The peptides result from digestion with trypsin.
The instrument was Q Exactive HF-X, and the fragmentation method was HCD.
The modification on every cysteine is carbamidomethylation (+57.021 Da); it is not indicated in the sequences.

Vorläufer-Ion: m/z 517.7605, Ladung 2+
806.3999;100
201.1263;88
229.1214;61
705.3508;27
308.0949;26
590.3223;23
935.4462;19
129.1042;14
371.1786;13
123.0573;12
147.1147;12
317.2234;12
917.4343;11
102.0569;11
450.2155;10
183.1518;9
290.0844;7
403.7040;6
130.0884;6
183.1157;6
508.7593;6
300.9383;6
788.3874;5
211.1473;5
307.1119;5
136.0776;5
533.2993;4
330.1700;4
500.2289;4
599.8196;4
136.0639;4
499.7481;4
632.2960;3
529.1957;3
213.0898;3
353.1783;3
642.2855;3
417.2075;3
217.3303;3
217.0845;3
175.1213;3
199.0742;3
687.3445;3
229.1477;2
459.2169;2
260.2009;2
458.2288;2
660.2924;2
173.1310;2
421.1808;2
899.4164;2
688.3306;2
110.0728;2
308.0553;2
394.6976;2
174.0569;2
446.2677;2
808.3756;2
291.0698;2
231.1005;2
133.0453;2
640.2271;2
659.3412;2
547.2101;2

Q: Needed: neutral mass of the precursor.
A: A neutral mass of 1033.506 Da follows from (m/z − 1.00728) × 2.

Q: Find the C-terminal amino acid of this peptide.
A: Lysine [K].

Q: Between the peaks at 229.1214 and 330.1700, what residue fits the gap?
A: gap=101.0486; residue=threonine (T); residue mass=101.0477

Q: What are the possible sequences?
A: VETN[Deamidated]GSEGIK
P(correct): 99%
Other candidates: none found

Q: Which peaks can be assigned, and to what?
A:
- 102.0569: imm E
- 129.1042: y1-H2O
- 130.0884: y1-NH3
- 147.1147: y1
- 199.0742: internal TN[Deamidated]-H2O
- 201.1263: a2
- 213.0898: internal ET-H2O
- 217.0845: internal TN[Deamidated]
- 229.1214: b2
- 231.1005: internal ET
- 260.2009: y2
- 317.2234: y3
- 330.1700: b3
- 353.1783: y7²⁺
- 394.6976: y8-H2O²⁺
- 403.7040: y8²⁺
- 446.2677: y4
- 459.2169: y9-H2O²⁺
- 508.7593: prec-H2O²⁺
- 533.2993: y5
- 590.3223: y6
- 687.3445: y7-H2O
- 688.3306: y7-NH3
- 705.3508: y7
- 788.3874: y8-H2O
- 806.3999: y8
- 917.4343: y9-H2O
- 935.4462: y9

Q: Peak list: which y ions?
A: y1, y2, y3, y4, y5, y6, y7, y8 and y9.

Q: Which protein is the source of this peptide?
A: Fructose-specific PTS transporter subunit EIIC (RAK27_05935, A0AAW9K4L0, Carnobacterium maltaromaticum), residues 209 to 218.

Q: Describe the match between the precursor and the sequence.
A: The computed m/z is 517.7537; the error is therefore +13.2 ppm.